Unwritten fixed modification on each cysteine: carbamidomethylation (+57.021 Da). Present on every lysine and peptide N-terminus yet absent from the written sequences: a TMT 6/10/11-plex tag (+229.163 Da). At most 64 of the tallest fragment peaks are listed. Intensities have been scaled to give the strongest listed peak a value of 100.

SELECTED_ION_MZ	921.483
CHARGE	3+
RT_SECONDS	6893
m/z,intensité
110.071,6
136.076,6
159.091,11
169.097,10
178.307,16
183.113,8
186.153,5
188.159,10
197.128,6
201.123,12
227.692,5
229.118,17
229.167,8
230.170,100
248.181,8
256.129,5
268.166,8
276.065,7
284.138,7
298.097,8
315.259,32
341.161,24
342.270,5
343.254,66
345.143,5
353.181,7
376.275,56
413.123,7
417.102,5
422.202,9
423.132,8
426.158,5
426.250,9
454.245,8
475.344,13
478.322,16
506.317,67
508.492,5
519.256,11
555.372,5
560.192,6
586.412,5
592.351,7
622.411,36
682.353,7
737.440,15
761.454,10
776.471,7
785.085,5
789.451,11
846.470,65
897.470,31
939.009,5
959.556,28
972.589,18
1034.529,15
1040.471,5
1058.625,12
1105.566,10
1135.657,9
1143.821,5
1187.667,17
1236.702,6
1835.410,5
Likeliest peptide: LYPWGIVEVENQAHCDFVK
Match probability: 0.99
Competing matches: none in contention
PTMs: only the fixed ones
Calculated monoisotopic mass: 2761.4304 Da
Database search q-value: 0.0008
Stretches of unproven order: P3-W4, V9-Q12
Fragment matches:
ion	m/z
cleaved tag	230.17
b2	506.32
b1	343.25
b5	846.47
y1	376.28
y3	622.41
a1	315.26
y5	897.47
b6	959.56
PWG internal	341.16
b8	1187.67
VE internal	229.12
a2	478.32
y6	1034.53
y4	737.44
y2	475.34
VE-CO internal	201.12
b7	1058.63
imm W	159.09
b4	789.45
a4	761.45
y7	1105.57
CDF internal	423.13
PWGI internal	454.25
HC internal	298.10
HCD internal	413.12
CD internal	276.07
PW internal	284.14
PWGIVE internal	682.35
imm H	110.07
imm Y	136.08
HCDF internal	560.19

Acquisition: The sample material stems from Mus musculus. The sample: material: jejunal tissue. enzyme=trypsin. Which instrument and fragmentation? Orbitrap Fusion Lumos and HCD.